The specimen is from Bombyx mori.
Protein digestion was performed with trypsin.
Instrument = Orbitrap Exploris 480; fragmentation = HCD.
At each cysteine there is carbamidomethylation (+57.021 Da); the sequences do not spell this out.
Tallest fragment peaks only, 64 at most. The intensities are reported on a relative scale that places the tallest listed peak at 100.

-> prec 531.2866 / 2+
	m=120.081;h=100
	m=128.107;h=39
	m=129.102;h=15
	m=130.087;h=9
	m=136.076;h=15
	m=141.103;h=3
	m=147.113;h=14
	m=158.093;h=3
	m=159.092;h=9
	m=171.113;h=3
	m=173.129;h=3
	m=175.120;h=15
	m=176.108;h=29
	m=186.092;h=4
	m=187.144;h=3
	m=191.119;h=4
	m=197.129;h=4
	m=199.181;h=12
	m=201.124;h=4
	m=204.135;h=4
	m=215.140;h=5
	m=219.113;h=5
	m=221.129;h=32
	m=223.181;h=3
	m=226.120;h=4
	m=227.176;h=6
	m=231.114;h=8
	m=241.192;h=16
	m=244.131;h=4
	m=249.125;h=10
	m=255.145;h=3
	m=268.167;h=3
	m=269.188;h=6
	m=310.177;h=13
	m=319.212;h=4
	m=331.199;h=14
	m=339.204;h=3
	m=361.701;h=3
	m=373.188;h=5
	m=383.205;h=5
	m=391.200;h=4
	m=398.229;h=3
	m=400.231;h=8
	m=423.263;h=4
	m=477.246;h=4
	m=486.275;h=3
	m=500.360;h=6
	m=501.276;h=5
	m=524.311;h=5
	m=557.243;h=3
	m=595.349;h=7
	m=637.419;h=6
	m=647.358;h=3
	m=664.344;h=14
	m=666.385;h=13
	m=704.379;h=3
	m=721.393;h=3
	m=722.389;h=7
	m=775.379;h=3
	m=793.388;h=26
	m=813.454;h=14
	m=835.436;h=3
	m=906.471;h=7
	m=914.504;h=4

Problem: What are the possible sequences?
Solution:
1. FTFAATLYK - very strong, 99%

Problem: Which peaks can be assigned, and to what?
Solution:
ion	m/z
Imm-F	120.081
y_1-H2O	129.102
y_1-NH3	130.087
Imm-Y	136.076
y_1	147.113
int. TL-CO	187.144
int. FA-CO	191.119
int. TL-H2O	197.129
int. TL	215.140
int. FA	219.113
a_2	221.129
int. AAT-H2O	226.120
b_2-H2O	231.114
int. AAT	244.131
b_2	249.125
y_2	310.177
int. TFAA	391.200
y_7-H2O(2+)	398.229
y_3	423.263
y_4	524.311
y_5	595.349
y_6	666.385
y_7	813.454
y_8	914.504

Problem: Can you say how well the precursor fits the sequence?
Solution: Error -0.6 ppm vs. calculated m/z 531.2869.

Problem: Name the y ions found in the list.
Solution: y1, y2, y3, y4, y5, y6, y7 and y8.

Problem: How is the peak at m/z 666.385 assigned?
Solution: m/z 666.385 is identified as y_6, representing the last 6 residues (AATLYK), charge 1+.

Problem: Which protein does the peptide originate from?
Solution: PSI domain-containing protein (A0A8R2GD22), residues 291 to 299; the same sequence is also encoded elsewhere (other genes: 1).